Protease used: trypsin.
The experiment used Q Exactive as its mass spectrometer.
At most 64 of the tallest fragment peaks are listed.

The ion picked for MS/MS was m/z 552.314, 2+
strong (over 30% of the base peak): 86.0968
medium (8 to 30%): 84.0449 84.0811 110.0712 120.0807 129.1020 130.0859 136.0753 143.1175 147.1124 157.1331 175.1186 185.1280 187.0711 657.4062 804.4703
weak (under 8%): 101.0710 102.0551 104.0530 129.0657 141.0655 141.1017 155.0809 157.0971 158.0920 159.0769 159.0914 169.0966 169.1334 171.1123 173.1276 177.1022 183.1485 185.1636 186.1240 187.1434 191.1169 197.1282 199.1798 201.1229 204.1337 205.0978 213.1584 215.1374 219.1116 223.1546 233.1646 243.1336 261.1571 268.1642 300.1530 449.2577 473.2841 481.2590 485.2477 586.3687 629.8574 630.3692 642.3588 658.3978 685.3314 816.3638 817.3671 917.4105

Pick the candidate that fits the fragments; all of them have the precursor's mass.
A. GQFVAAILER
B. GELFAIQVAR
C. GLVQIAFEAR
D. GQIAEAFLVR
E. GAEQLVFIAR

Best fit: B

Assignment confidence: confident
Labelled peaks:
86.0968: Imm-L/I
120.0807: Imm-F
157.1331: AI-CO internal
175.1186: y1
185.1280: AI internal
187.0711: b2
657.4062: y6
143.1175: VA-CO internal
84.0449: Imm-E-H2O
804.4703: y7
102.0551: Imm-E
171.1123: VA internal
101.0710: Imm-Q
586.3687: y5
300.1530: b3
159.0769: a2
233.1646: LF-CO internal
191.1169: FA-CO internal
473.2841: y4
219.1116: FA internal
215.1374: EL-CO internal
261.1571: LF internal
243.1336: EL internal
158.0920: y1-NH3